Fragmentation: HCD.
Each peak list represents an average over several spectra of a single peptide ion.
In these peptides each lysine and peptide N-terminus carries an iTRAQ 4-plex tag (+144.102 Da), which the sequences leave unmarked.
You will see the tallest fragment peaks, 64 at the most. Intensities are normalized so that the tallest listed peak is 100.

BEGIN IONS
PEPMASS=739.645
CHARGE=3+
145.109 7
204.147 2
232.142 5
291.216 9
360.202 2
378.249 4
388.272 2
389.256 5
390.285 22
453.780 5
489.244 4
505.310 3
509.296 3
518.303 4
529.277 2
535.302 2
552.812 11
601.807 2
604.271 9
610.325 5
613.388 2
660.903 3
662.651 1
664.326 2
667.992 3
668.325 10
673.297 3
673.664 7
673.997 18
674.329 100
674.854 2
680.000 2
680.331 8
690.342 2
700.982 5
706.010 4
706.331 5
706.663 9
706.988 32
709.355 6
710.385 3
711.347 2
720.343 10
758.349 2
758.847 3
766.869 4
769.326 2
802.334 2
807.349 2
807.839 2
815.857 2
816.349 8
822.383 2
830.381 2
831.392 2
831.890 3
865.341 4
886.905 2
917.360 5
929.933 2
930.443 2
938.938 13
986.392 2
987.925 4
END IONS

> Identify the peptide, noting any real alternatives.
{"SQEDS(ph)EDS(ph)EEKDVK": 0.99}

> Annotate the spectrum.
tag ion 145.11
a1 204.15
b1 232.14
y1 291.22
b2 360.20
y4 2+ 389.26
y2 390.29
y5 2+ 453.78
b3 489.24
y3 505.31
y6-H2O 2+ 509.30
y6 2+ 518.30
y7-H3PO4 2+ 552.81
y7 2+ 601.81
b4 604.27
y8-H3PO4 2+ 610.33
b5-H3PO4 673.30
y9-H3PO4 2+ 674.85
p-H3PO4 3+ 706.99
y10-H3PO4 2+ 758.35
b6-H3PO4 802.33
y11-H3PO4 2+ 815.86
b12-H3PO4 2+ 865.34
b7-H3PO4 917.36

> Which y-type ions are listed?
y1, y2, y3, y4, y5, y6 and y7.

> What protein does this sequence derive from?
Nuclear ubiquitous casein and cyclin-dependent kinase substrate 1 (Nucks1, Q80XU3), residues 54 to 67.